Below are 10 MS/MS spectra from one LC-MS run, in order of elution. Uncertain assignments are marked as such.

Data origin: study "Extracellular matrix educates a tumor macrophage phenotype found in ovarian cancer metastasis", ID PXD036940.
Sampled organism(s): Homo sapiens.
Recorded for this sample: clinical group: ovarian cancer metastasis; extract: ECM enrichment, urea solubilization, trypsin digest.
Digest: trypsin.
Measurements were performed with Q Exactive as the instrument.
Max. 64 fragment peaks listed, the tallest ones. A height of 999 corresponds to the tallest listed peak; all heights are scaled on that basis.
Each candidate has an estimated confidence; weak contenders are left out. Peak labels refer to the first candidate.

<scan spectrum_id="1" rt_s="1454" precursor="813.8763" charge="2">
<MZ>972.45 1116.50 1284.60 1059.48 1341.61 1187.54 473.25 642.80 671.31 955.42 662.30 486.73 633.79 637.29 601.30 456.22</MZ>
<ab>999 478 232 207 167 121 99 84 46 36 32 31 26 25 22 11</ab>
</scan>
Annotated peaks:
ion	m/z
y4	473.25
y6	601.30
y10	972.45
y10^2+	486.73
y11	1059.48
y12	1116.50
y13	1187.54
y14	1284.60
y14^2+	642.80
y15	1341.61
y15^2+	671.31
y4-NH3	456.22
y10-NH3	955.42
y14-H2O^2+	633.79
y15-H2O^2+	662.30
b8-H2O	637.29
Candidate: GEVGPAGSP[Oxidation]GSNGAP[Oxidation]GQR - less likely, 35%

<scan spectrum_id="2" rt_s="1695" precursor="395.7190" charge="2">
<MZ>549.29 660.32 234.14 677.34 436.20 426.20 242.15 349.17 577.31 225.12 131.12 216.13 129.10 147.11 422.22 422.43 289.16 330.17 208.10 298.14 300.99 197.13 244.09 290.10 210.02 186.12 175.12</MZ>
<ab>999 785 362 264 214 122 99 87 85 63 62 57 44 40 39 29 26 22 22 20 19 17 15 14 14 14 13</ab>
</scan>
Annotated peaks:
ion	m/z
y1	147.11
y2	234.14
y3	349.17
y4	436.20
y5	549.29
y6	677.34
b2	242.15
y1-H2O	129.10
y2-H2O	216.13
y6-NH3	660.32
y6-H2O^2+	330.17
b2-NH3	225.12
int SDS	290.10
Candidate: IQLSDSK - almost certain, 99%
Precursor mass error: +0.3 ppm
Bond coverage: 6 of 6
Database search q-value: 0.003
Organism: Homo sapiens

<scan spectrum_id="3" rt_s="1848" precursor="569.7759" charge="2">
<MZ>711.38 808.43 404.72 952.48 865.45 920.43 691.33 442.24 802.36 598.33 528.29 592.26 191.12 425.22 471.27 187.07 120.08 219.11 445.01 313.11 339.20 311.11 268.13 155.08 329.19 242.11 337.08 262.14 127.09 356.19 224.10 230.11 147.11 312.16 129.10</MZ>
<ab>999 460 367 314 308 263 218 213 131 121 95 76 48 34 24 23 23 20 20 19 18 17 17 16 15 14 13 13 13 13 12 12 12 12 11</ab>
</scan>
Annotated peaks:
ion	m/z
y3	329.19
y4	442.24
y6	598.33
y7	711.38
y7^2+	356.19
y8	808.43
y8^2+	404.72
y9	865.45
y10	952.48
b2	187.07
y3-NH3	312.16
y4-NH3	425.22
b4-H2O	313.11
int GP-CO	127.09
int GP	155.08
int SGP-H2O	224.10
int SGP	242.11
int GPP[Oxidation]	268.13
Candidate: GESGPP[Oxidation]GVP[Oxidation]GPR - more likely than not, 75%

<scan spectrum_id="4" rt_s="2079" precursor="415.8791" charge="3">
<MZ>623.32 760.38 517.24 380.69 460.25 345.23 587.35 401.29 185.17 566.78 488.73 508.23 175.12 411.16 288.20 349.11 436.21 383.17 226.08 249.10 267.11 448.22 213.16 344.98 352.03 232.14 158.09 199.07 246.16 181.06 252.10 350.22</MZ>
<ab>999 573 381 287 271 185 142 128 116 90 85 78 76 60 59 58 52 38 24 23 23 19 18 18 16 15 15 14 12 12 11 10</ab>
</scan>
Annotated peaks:
ion	m/z
y1	175.12
y2	246.16
y3	345.23
y4	460.25
y6	760.38
y6^2+	380.69
y8^2+	488.73
y9^2+	517.24
y10^2+	566.78
b2	213.16
b6	623.32
y1-NH3	158.09
y7-H2O^2+	436.21
y9-H2O^2+	508.23
a2	185.17
int EH-H2O	249.10
int EH	267.11
int GSEH	411.16
Candidate: IVGSEHYDVAR - almost certain, 99%
Precursor mass error: +0.4 ppm
Bond coverage: 9 of 10
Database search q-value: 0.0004
Organism: Homo sapiens

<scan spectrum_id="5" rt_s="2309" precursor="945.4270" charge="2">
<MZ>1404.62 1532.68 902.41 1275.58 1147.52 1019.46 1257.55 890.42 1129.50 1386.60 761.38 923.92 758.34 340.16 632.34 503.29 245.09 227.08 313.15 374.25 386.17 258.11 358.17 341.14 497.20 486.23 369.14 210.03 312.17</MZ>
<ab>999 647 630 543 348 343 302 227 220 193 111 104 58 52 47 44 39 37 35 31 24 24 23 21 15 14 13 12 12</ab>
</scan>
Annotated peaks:
ion	m/z
y3	374.25
y4	503.29
y5	632.34
y6	761.38
y7	890.42
y8	1019.46
y9	1147.52
y10	1275.58
y11	1404.62
y12	1532.68
b2	245.09
b3	358.17
b4	486.23
y9-H2O	1129.50
y12-NH3^2+	758.34
b2-H2O	227.08
b3-H2O	340.16
b3-NH3	341.14
int QE	258.11
int QEQ	386.17
Candidate: [Carbamyl]-NSLQEQQEEEEEARK - highly likely, 85%
Precursor mass error: -0.2 ppm
Bond coverage: 11 of 14
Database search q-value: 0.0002
Organism: Homo sapiens

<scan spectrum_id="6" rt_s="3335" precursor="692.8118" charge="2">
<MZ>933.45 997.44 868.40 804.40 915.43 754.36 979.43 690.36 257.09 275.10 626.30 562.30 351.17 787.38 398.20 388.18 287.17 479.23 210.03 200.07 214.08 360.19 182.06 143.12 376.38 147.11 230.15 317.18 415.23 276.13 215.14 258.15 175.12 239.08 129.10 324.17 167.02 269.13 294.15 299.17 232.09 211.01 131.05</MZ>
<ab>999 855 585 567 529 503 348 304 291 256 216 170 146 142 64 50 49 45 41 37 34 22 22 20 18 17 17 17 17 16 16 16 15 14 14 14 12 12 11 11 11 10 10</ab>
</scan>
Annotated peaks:
ion	m/z
y1	147.11
y2	294.15
y3	351.17
y4	479.23
y5	626.30
y7	754.36
y8	868.40
y9	997.44
b1	131.05
b3	275.10
b4	388.18
y1-H2O	129.10
y2-CH4SO	230.15
y3-CH4SO	287.17
y4-CH4SO	415.23
y5-CH4SO	562.30
y7-CH4SO	690.36
y8-CH4SO	804.40
y9-CH4SO	933.45
y9-H2O	979.43
b2-H2O	200.07
b3-H2O	257.09
a4	360.19
int SGI	258.15
int FQ	276.13
Candidate: [Carbamyl]-SSGIENGAFQGM[Oxidation]K - highly likely, 90%
Precursor mass error: +0.1 ppm
Bond coverage: 10 of 12
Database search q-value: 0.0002
Organism: Homo sapiens

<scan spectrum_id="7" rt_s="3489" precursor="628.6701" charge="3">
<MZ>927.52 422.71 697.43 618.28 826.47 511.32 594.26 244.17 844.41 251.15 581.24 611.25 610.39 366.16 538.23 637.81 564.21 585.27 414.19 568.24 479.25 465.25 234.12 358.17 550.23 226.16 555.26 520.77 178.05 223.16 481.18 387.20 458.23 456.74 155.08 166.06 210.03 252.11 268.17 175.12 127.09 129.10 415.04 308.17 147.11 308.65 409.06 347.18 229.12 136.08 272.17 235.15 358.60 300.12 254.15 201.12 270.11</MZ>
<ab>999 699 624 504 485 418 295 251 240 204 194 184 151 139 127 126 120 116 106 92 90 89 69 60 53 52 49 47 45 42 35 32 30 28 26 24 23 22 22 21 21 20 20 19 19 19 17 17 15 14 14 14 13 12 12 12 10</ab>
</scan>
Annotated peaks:
ion	m/z
y1	147.11
y2	244.17
y5	511.32
y6	610.39
y7	697.43
y8	826.47
y9	927.52
b2	251.15
b5^2+	308.17
b7	844.41
b7^2+	422.71
b8^2+	479.25
b11^2+	637.81
y1-H2O	129.10
y2-H2O	226.16
b7-NH3^2+	414.19
b9-H2O^2+	520.77
a2	223.16
int GP-CO	127.09
int GP	155.08
int N[Deamidated]L-CO	201.12
int N[Deamidated]L	229.12
int NH	252.11
int VGP	254.15
int GPL	268.17
Candidate: LHINHNN[Deamidated]LTESVGPLPK - about even, 55% / LHINHN[Deamidated]NLTESVGPLPK - less likely, 35% / LHIN[Deamidated]HNNLTESVGPLPK - less likely, 10%
Positional isomers that this scan does not fully resolve.
Organism: Homo sapiens

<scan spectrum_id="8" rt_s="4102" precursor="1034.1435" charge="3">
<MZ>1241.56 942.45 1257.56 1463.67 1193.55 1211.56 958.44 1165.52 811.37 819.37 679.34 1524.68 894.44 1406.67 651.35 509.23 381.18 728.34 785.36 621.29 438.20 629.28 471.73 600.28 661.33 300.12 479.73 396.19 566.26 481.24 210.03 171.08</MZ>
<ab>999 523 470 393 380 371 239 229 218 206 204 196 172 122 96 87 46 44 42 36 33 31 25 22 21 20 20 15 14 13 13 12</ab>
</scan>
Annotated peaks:
ion	m/z
y10	942.45
y10^2+	471.73
y13	1241.56
y13^2+	621.29
y16	1524.68
y17^2+	819.37
y25^2+	1211.56
b8	679.34
b15	1406.67
b16	1463.67
b8-H2O	661.33
a8	651.35
int P[Oxidation]G	171.08
int GEP[Oxidation]	300.12
int P[Oxidation]GPP[Oxidation]	381.18
int P[Oxidation]GPQ	396.19
int P[Oxidation]GPP[Oxidation]G	438.20
int P[Oxidation]GPQGF	600.28
Candidate: GLP[Oxidation]GPP[Oxidation]GAP[Oxidation]GPQGFQGP[Oxidation]PGEP[Oxidation]GEPGASGPM[Oxidation]GPR - less likely, 20% / GLP[Oxidation]GP[Oxidation]PGAP[Oxidation]GPQGFQGP[Oxidation]PGEP[Oxidation]GEP[Oxidation]GASGPMGPR - less likely, 10%
Positional isomers that this scan does not fully resolve.

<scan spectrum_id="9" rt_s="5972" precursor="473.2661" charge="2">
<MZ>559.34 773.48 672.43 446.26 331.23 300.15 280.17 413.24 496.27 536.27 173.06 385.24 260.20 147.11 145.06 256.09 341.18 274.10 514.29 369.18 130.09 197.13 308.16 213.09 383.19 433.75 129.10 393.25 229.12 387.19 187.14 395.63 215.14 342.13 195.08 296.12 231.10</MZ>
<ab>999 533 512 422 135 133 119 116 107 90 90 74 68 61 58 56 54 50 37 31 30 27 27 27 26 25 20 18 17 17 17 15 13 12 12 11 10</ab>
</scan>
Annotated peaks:
ion	m/z
y1	147.11
y2	260.20
y3	331.23
y4	446.26
y5	559.34
y6	672.43
y7	773.48
b1	173.06
b2	274.10
b3	387.19
y1-H2O	129.10
y1-NH3	130.09
b2-H2O	256.09
b3-H2O	369.18
a1	145.06
int TL-CO	187.14
int TL-H2O	197.13
int TL	215.14
int LD	229.12
int LDA	300.15
int LLDA	413.24
Candidate: [Carbamyl]-ETLLDAIK - highly likely, 85%
Precursor mass error: -0.2 ppm
Bond coverage: 7 of 7
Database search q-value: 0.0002
Organism: Homo sapiens

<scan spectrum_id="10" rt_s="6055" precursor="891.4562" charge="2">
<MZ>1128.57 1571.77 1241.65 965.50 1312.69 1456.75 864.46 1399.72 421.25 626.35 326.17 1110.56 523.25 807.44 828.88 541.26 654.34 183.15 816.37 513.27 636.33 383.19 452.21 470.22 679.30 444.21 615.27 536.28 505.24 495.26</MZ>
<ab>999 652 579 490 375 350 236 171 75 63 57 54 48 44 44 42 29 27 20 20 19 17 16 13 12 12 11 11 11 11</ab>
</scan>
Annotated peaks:
ion	m/z
y3	421.25
y4	536.28
y7	807.44
y8	864.46
y9	965.50
y10	1128.57
y11	1241.65
y12	1312.69
y13	1399.72
y14	1456.75
y15	1571.77
b3	326.17
b4	383.19
b5	470.22
b6	541.26
b7	654.34
y10-H2O	1110.56
b5-H2O	452.21
b6-H2O	523.25
b7-H2O	636.33
a2	183.15
a6	513.27
a7	626.35
Candidate: PLDGSALYTGSALDFVR - almost certain, 99%
Precursor mass error: -1.0 ppm
Bond coverage: 11 of 16
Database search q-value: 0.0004
Organism: Homo sapiens